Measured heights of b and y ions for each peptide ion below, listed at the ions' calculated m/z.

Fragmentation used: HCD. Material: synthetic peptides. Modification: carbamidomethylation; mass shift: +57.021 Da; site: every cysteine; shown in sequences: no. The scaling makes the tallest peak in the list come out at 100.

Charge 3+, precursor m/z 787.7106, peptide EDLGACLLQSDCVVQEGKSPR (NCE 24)
175.119		1 y1
245.077		30 b2
272.172		4 y2
358.161		7 b3
359.204		7 y3
401.214		2 y7++
415.182		6 b4
450.749		3 y8++
486.219		11 b5
487.299		1 y4
544.320		6 y5
580.298		6 y10++
637.812		8 y11++
646.250		6 b6
673.363		7 y6
681.328		41 y12++
745.357		70 y13++
759.334		9 b7
801.421		7 y7
801.899		97 y14++
858.441		61 y15++
872.418		6 b8
900.490		6 y8
938.456		100 y16++
973.975		35 y17++
999.558		1 y9
1000.477		2 b9
1002.485		87 y18++
1059.028		15 y19++
1116.541		2 y20++
1159.589		3 y10
1274.616		2 y11
1361.648		4 y12

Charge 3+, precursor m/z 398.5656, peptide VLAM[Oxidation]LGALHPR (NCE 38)
175.119		23 y1
205.119		5 y3++
213.160		14 b2
261.661		2 y4++
272.172		71 y2
284.197		3 b3
297.180		3 y5++
325.690		6 y6++
382.232		4 y7++
409.231		27 y3
431.232		1 b4
455.750		1 y8++
522.315		20 y4
593.352		20 y5
650.373		100 y6
763.457		59 y7

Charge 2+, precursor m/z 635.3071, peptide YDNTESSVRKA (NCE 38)
218.150		6 y2
279.098		43 b2
324.195		1 y6++
374.251		14 y3
388.717		2 y7++
393.140		12 b3
439.241		8 y8++
473.319		10 y4
494.188		5 b4
496.262		10 y9++
553.775		9 y10++
560.352		27 y5
647.383		100 y6
776.426		73 y7
877.474		43 y8
991.517		37 y9
1052.464		1 b9
1106.544		27 y10

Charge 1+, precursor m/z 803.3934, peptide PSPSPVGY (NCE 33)
182.081		2 y1
185.092		24 b2
239.103		3 y2
282.145		7 b3
338.171		6 y3
369.177		22 b4
435.224		100 y4
466.230		5 b5
522.256		15 y5
565.298		8 b6
619.309		51 y6
622.320		5 b7
706.341		12 y7